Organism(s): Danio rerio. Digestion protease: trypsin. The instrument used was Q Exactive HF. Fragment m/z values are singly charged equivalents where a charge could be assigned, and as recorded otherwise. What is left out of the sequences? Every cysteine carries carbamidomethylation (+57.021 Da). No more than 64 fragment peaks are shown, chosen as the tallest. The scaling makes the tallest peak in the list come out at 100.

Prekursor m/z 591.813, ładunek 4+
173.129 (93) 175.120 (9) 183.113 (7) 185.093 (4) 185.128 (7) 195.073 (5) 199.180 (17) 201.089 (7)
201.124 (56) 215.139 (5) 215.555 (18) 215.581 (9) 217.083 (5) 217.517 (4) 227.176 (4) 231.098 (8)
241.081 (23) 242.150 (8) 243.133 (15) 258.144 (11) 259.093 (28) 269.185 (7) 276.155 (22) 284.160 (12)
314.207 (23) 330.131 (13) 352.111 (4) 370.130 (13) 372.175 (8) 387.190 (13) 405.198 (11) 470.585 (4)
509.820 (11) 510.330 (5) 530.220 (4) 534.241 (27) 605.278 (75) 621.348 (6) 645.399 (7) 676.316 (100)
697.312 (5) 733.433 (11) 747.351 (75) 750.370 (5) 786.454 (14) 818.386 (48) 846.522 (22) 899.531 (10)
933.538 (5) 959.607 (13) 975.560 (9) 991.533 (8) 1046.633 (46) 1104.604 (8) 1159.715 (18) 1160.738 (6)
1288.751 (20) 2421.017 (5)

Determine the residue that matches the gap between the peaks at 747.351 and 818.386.
That is a gap of 71.035, so it matches alanine (A) (residue mass 71.037).

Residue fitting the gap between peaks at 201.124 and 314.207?
Gap 113.083: leucine or isoleucine (L/I), residue mass 113.084.

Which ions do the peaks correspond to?
173.13 = a2, 183.11 = b2-H2O, 185.13 = internal-IA, 199.18 = internal-LL-CO, 201.09 = internal-EA, 201.12 = b2, 215.14 = internal-LE-CO, 227.18 = internal-LL, 231.10 = internal-EE-CO, 241.08 = internal-EE-H2O, 242.15 = internal-LQ, 243.13 = internal-LE, 258.14 = y2-H2O, 259.09 = internal-EE, 276.16 = y2, 314.21 = b3, 330.13 = internal-EEA, 372.18 = internal-LEE, 387.19 = y3-H2O, 405.20 = y3, 534.24 = y4, 605.28 = y5, 676.32 = y6, 747.35 = y7, 818.39 = y8, 1046.63 = b10, 1159.72 = b11, 1288.75 = b12

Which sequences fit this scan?
SLLLQIAHGLLEEEAAAAEEEK
Reliability: very strong, 99%
Runners-up: none